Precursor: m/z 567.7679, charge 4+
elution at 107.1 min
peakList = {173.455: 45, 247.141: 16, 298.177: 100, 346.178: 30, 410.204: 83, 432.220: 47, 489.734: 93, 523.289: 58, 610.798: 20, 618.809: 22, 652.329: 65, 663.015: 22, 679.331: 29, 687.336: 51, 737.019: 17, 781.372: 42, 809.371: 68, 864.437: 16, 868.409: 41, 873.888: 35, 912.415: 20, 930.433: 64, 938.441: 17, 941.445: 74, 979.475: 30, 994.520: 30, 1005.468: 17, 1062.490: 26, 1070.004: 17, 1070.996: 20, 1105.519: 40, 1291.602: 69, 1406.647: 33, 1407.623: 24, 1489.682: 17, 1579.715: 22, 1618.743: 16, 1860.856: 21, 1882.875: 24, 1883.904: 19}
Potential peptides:
1. QTYLEEMHLEDATRFC[Carbamidomethyl]PK	high
Chemical formula: C98H150N26O32S2
Calculated monoisotopic mass: 2267.0351 Da
Precursor mass error: +3.3 ppm
Share of listed intensity explained: 61%
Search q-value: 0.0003
Protein's organism: Mus musculus
Observed mass: 2267.042 Da
Peak identities: 247.141 is c2, 346.178 is z5++, 410.204 is c3, 432.220 is z7++, 489.734 is z8++, 523.289 is c4, 610.798 is z10++, 652.329 is c5, 679.331 is z11++, 781.372 is c6, 809.371 is z13++, 864.437 is z7+H, 873.888 is z14++, 912.415 is c7, 930.433 is z15++, 941.445 is c15++, 979.475 is z8+H, 1062.490 is z17++, 1291.602 is c10, 1618.743 is z13+H, 1860.856 is z15+H

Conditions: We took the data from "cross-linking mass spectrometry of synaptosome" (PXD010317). The analysed material came from Mus musculus. Conditions of this sample: run type: fraction series; strain: C57BL/6; material: cerebellum; extract: synaptosome fraction; treatment: DSSO cross-linking; fraction: SCX fraction 19. The peptides result from digestion with trypsin. Instrument: LTQ Orbitrap Elite; fragmentation: ETD.